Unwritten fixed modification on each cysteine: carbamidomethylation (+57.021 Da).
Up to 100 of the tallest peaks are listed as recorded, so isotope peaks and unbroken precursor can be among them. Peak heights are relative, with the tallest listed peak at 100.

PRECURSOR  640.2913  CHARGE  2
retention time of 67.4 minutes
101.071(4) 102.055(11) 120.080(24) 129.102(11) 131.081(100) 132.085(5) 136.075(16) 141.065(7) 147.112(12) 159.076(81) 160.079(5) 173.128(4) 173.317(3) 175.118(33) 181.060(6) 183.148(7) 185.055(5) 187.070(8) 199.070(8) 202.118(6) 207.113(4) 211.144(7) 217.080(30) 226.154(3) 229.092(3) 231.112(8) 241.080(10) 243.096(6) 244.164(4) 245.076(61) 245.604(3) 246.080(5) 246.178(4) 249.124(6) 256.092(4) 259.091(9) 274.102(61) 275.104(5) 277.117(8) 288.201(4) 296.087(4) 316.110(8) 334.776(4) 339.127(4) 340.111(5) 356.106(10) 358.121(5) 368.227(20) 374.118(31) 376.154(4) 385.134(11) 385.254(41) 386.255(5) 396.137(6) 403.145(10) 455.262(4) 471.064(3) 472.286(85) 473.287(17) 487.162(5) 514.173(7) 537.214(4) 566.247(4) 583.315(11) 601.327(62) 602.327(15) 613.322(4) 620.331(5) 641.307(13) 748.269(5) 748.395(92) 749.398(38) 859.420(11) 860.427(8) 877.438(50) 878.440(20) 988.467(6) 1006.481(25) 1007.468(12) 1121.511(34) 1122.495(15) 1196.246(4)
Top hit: SADEEFESPLR
Confidence: almost certain, 99%
Theoretical neutral mass: 1278.5728 Da
Mass error: -3.7 ppm
What each peak is: imm(E) at 102.055, imm(F) at 120.080, a2 at 131.081, a2 M+1 at 132.085, b2-H2O at 141.065, b2 at 159.076, b2 M+1 at 160.079, y1 at 175.118, int(PL-CO) at 183.148, int(AD) at 187.070, int(ES-H2O) at 199.070, int(PL) at 211.144, int(ES) at 217.080, int(EE-H2O) at 241.080, int(DE) at 245.076, int(DE) M+1 at 246.080, int(EF-CO) at 249.124, b3-H2O at 256.092, int(EE) at 259.091, b3 at 274.102, b3 M+1 at 275.104, int(EF) at 277.117, y2 at 288.201, int(ADE) at 316.110, int(DEE-H2O) at 356.106, y3-NH3 at 368.227, int(DEE) at 374.118, b4-H2O at 385.134, y3 at 385.254, y3 M+1 at 386.255, b4 at 403.145, y4-NH3 at 455.262, y4 at 472.286, y4 M+1 at 473.287, b5-H2O at 514.173, y5-H2O at 583.315, y5 at 601.327, y5 M+1 at 602.327, y6 at 748.395, y6 M+1 at 749.398, y7-H2O at 859.420, y7-H2O M+1 at 860.427, y7 at 877.438, y7 M+1 at 878.440, y8-H2O at 988.467, y8 at 1006.481, y9 at 1121.511

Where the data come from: The protease here was trypsin. Fragmentation was carried out by HCD, with Q Exactive as the instrument.